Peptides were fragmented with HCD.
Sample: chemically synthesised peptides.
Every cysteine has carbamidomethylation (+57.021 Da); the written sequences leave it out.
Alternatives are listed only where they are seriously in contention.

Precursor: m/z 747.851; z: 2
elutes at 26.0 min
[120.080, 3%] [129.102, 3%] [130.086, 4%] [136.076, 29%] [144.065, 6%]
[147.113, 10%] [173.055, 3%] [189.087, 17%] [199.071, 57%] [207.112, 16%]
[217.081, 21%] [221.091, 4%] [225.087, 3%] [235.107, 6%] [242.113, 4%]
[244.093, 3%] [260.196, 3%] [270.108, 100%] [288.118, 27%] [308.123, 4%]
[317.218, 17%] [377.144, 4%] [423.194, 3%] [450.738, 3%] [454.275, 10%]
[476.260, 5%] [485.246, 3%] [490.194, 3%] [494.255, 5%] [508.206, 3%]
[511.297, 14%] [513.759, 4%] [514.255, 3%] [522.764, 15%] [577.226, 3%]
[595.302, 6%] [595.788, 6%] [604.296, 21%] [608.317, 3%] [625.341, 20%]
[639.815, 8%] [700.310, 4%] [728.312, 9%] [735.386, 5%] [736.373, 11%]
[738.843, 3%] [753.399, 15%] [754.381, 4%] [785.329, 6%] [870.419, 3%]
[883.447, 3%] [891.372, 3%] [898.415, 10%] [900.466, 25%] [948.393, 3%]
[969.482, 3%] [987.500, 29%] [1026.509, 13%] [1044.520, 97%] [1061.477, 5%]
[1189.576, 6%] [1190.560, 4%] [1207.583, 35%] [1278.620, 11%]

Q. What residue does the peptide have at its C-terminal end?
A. Residue: lysine (K).

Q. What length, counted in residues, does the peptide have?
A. Residue count: 14.

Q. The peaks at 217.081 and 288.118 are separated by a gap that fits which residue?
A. That is a gap of 71.037, so it matches alanine (A) (residue mass 71.037).

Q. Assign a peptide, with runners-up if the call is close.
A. DTAYGSFQNGHGIK
Confidence: 99%

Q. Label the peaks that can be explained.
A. 147.11 is y1 | 260.20 is y2 | 317.22 is y3 | 454.28 is y4 | 511.30 is y5 | 625.34 is y6 | 753.40 is y7 | 900.47 is y8 | 450.74 is y8++ | 987.50 is y9 | 494.26 is y9++ | 1044.52 is y10 | 522.76 is y10++ | 1207.58 is y11 | 604.30 is y11++ | 1278.62 is y12 | 639.82 is y12++ | 217.08 is b2 | 288.12 is b3 | 508.21 is b5 | 129.10 is y1-H2O | 130.09 is y1-NH3 | 608.32 is y6-NH3 | 736.37 is y7-NH3 | 883.45 is y8-NH3 | 969.48 is y9-H2O | 485.25 is y9-H2O++ | 1026.51 is y10-H2O | 513.76 is y10-H2O++ | 514.26 is y10-NH3++ | 1189.58 is y11-H2O | 1190.56 is y11-NH3 | 595.79 is y11-NH3++ | 199.07 is b2-H2O | 270.11 is b3-H2O | 490.19 is b5-H2O | 577.23 is b6-H2O | 189.09 is a2 | 738.84 is p-H2O++ | 207.11 is internal-AY-CO | 221.09 is internal-YG | 235.11 is internal-AY | 308.12 is internal-YGS | 120.08 is F immonium | 136.08 is Y immonium